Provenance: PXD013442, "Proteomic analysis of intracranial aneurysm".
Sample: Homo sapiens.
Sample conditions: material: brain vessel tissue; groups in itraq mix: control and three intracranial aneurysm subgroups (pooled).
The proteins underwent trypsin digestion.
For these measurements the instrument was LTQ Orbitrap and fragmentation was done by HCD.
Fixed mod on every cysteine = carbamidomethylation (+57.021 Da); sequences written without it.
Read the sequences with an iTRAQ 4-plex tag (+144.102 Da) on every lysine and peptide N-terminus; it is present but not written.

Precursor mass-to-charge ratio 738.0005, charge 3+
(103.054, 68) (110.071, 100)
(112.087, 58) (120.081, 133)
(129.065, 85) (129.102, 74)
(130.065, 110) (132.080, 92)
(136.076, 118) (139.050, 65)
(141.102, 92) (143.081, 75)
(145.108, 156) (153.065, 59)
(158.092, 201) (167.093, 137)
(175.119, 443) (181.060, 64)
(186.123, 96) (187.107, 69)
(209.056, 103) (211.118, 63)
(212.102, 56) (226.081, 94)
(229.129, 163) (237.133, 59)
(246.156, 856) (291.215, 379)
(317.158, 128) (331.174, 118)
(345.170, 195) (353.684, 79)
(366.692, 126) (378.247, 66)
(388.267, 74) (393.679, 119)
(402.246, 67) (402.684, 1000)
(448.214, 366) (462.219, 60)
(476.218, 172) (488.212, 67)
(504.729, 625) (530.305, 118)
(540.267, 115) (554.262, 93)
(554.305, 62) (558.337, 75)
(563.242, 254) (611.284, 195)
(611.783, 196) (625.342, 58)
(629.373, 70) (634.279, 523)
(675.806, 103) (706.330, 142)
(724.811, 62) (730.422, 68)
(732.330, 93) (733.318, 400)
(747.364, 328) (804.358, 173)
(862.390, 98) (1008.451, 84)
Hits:
* GDRSEDFGVNEDLADSDAR: 0.99
Formula: C86[13C]3H138N27[15N]O38
Calculated monoisotopic mass: 2210.9798 Da
Mass error: -0.1 ppm
Matched intensity: 69%
Bond coverage: 15 of 18
Observed mass: 2210.980 Da
Residues whose order the peaks leave open: G1-D2, S4-E5, S16-D17
Annotated peaks:
R-17 immonium	112.087
F immonium	120.081
whole tag	145.108
y1-17	158.092
y1	175.119
y2-17	229.129
b3^2	237.133
y2	246.156
b2	317.158
b5^2	345.170
b6-18^2	393.679
b6^2	402.684
y4	448.214
b7^2	476.218
int DRSE	488.212
b8^2	504.729
b9^2	554.262
y5	563.242
b10^2	611.284
b10^2+i	611.783
y6	634.279
b11^2	675.806
b12-17^2	724.811
p-17^3	732.330
b12^2	733.318
y7	747.364
b6	804.358
y8	862.390
b8	1008.451